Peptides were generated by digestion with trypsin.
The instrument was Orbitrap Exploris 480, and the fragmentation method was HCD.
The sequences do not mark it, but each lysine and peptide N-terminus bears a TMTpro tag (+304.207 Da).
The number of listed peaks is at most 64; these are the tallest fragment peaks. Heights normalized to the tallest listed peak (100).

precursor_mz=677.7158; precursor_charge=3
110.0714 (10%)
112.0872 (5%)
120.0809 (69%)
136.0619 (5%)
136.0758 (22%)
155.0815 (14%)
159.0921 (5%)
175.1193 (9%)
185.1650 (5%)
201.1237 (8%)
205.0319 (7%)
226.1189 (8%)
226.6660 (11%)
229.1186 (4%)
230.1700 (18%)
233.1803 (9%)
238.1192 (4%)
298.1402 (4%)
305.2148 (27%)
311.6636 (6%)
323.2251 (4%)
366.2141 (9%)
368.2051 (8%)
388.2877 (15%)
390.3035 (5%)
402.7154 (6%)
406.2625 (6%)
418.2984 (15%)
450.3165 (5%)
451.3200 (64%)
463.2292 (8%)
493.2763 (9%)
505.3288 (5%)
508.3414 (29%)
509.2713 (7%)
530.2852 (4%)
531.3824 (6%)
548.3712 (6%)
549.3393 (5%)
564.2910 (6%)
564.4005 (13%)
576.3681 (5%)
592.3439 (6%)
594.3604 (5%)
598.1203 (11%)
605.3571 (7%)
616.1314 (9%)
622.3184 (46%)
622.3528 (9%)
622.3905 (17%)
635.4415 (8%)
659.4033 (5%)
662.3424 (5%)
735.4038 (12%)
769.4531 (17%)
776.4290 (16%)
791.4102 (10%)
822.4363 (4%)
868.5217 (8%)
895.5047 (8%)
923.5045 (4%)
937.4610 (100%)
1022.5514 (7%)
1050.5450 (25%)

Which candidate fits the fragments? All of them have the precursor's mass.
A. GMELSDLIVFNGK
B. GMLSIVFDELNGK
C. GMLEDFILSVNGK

Final answer: A, GMELSDLIVFNGK.

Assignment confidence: 99%
Peak assignments:
b6 937.4610
imm(F) 120.0809
y1 451.3200
b3 622.3184
y2 508.3414
whole tag 305.2148
b7 1050.5450
y4 769.4531
y3 622.3905
b4 735.4038
b2 493.2763
LS internal 201.1237
y5 868.5217
y8++ 605.3571
a7 1022.5514
DL internal 229.1186
b5 822.4363